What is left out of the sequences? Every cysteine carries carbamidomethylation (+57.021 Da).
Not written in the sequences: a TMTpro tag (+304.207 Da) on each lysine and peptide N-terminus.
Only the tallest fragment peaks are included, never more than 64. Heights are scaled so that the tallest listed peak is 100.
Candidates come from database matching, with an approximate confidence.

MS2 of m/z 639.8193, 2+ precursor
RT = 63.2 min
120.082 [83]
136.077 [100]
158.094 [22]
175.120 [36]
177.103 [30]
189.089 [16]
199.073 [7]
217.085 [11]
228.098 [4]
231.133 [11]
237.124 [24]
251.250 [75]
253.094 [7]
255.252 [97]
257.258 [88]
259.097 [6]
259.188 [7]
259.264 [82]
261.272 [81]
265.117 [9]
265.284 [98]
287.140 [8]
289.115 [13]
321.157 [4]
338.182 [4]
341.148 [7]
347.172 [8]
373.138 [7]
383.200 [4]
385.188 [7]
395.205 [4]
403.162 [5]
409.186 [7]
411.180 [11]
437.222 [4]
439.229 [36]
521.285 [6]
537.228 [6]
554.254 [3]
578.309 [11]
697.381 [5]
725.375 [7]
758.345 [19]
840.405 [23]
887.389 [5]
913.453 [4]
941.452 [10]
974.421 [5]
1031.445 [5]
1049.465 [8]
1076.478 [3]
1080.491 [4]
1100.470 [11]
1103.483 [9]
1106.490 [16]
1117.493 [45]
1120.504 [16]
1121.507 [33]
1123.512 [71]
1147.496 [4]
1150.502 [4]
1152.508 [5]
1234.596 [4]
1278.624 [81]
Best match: SEGFDTYR (99%)
Modifications: only the fixed ones | Precursor error: +2.2 ppm | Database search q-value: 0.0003 | Source protein: Proliferating cell nuclear antigen (PCNA, P57761) | Position in protein: 54-61 | Organism: Cricetulus griseus | Order not shown by the fragments: none
Fragment matches: 120.082 imm(F), 136.077 imm(Y), 158.094 y1-NH3, 175.120 y1, 321.157 y2-NH3, 338.182 y2, 439.229 y3, 521.285 b2, 537.228 y4-NH3, 554.254 y4, 578.309 b3, 697.381 a4, 725.375 b4, 758.345 y6, 840.405 b5, 887.389 y7, 913.453 a6, 941.452 b6, 1278.624 parent

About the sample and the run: Sample from Cricetulus griseus. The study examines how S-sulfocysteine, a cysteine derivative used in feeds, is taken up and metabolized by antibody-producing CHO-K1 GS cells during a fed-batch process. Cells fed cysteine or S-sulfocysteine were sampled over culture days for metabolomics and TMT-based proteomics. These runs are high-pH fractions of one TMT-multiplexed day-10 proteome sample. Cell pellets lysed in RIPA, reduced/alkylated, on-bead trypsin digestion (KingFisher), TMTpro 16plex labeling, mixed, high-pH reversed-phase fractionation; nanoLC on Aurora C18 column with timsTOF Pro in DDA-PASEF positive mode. Experimental condition: run type: fraction series; strain: CHO-K1 GS; material: cells; extract: tryptic peptides, high pH reversed-phase fraction; fraction: fraction 1. Enzyme: trypsin. Recorded on timsTOF Pro.